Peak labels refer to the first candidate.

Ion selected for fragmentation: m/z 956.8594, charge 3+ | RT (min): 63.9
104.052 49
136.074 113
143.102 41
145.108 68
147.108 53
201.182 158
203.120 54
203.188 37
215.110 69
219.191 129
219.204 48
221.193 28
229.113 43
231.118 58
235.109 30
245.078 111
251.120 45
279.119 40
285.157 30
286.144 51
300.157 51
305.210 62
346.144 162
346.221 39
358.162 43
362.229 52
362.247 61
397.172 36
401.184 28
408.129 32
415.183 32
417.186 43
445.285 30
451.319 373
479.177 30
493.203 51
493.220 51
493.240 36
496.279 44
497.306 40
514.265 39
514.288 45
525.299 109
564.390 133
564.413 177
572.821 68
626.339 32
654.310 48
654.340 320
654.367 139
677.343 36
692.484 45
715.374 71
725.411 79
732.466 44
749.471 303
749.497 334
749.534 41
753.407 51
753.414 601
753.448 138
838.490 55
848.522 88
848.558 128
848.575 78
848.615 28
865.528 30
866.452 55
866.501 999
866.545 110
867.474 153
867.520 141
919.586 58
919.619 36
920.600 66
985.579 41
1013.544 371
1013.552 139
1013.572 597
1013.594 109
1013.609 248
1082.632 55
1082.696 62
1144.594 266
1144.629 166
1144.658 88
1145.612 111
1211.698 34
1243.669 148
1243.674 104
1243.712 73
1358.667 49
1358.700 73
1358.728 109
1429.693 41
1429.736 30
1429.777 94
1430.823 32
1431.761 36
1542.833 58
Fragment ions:
| m/z | ion |
|---|---|
| 451.319 | y1 +K(itraq8) |
| 564.413 | y2 +L |
| 749.471 | y4 +GQ |
| 848.558 | y5 +V |
| 919.586 | y6 +A |
| 1082.632 | y7 +Y |
| 1211.698 | y8 +E |
| 362.229 | b1 +(itraq8)-G |
| 525.299 | b2 +Y |
| 654.340 | b3 +E |
| 753.407 | b4 +V |
| 866.501 | b5 +L |
| 1013.552 | b6 +F |
| 1144.594 | b7 +M |
| 1243.669 | b8 +V |
| 1358.700 | b9 +D |
| 1429.736 | b10 +A |
| 1542.833 | b11 +I |
| 732.466 | y4-17 |
| 497.306 | a2 |
| 626.339 | a3 |
| 725.411 | a4 |
| 285.157 | VGQ internal |
| 300.157 | DAI internal |
| 346.144 | MVD internal |
| 358.162 | IDE internal |
| 415.183 | DAID internal |
| 479.177 | DEYA internal |
| 104.052 | Imm-M |
| 136.074 | Imm-Y |
| 305.210 | tag ion |
Rank 1: (itraq8)-GYEVLFMVDAIDEYAVGQLK(itraq8) (99%)
PTMs: an iTRAQ 8-plex tag on the N-terminus and an iTRAQ 8-plex tag on K20 | Molecular formula: C118[13C]14H206N28[15N]2O38S | Mass error: +11.3 ppm | Explained intensity: 39% | Bond coverage: 18 of 19

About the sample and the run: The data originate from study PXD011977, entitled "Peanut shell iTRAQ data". In terms of species, the sample is from Arachis hypogaea. The sample: run type: fraction series; material: shell; extract: high-pH reversed-phase peptide fraction; itraq channels: mixed treatment conditions. Digestion protease: trypsin. Measurements were performed with TripleTOF 5600 as the instrument.